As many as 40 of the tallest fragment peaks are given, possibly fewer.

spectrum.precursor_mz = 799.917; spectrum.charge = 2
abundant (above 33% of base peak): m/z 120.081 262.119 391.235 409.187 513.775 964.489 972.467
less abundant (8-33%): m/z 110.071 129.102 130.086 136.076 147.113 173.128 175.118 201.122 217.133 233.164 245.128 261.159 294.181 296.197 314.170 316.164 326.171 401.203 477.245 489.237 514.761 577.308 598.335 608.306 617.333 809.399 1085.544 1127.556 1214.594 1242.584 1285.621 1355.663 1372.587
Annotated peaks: 147.113 = y1, 809.399 = y6, 972.467 = y7, 1085.544 = y8, 1214.594 = y9, 1285.621 = y10, 201.122 = b2, 129.102 = y1-18, 130.086 = y1-17, 296.197 = b3-18, 173.128 = a2, 314.170 = int LAE, 401.203 = int SLAE, 136.076 = imm(Y)
First choice: LSLAEIYEQEYIK
Confidence in the match: 0.99
Molecular formula: C74H115N15O24; Share of listed intensity explained: 32%; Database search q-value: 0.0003; Organism: Homo sapiens

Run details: Sampled organism(s): Homo sapiens. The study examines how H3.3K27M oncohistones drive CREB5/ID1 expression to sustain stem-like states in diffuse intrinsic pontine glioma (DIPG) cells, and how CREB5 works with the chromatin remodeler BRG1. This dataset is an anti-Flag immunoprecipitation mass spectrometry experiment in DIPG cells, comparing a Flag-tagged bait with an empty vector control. Digested with trypsin. The spectra come from Q Exactive HF, and fragmentation was by HCD.